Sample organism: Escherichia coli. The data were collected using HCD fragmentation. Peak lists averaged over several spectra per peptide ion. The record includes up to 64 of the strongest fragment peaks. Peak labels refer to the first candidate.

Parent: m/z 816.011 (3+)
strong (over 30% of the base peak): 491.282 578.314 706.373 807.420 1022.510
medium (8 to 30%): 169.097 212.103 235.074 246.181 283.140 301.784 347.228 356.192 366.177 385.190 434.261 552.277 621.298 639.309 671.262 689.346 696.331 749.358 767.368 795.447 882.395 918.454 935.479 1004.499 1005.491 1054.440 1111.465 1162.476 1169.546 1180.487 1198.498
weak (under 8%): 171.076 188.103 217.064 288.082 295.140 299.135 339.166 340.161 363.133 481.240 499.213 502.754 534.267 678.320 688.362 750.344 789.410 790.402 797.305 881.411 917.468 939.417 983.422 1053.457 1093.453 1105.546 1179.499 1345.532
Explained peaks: {"246.181": "y2 +VK", "347.228": "y3 +T", "434.261": "y4 +S", "491.282": "y5 +G", "578.314": "y6 +S", "706.373": "y7 +Q", "807.420": "y8 +T", "935.479": "y9 +Q", "1022.510": "y10 +S", "1169.546": "y11 +M(ox)", "169.097": "b2 +AP", "283.140": "b3 +N", "481.240": "b5 +TP", "552.277": "b6 +A", "639.309": "b7 +S", "696.331": "b8 +G", "767.368": "b9 +A", "881.411": "b10 +N", "1053.457": "b12 +GD", "688.362": "y7-H2O", "689.346": "y7-NH3", "789.410": "y8-H2O", "917.468": "y9-H2O", "918.454": "y9-NH3", "1004.499": "y10-H2O", "1005.491": "y10-NH3", "502.754": "y10-H2O^2", "1105.546": "y11-CH4SO", "366.177": "b4-H2O", "534.267": "b6-H2O", "621.298": "b7-H2O", "678.320": "b8-H2O", "749.358": "b9-H2O", "750.344": "b9-NH3", "1093.453": "b13-NH3", "1179.499": "b14-H3PO4", "212.103": "int PN", "217.064": "int M(ox)S-H2O", "235.074": "int M(ox)S", "363.133": "int M(ox)SQ", "790.402": "y8-H2O isotope"}
Candidate: APNTPASGANGDGS(ph)M(ox)SQTQSGSTVK [0.95]
Molecular formula: C92H153N30O44PS
Monoisotopic mass: 2445.0115 Da
Share of listed intensity explained: 76%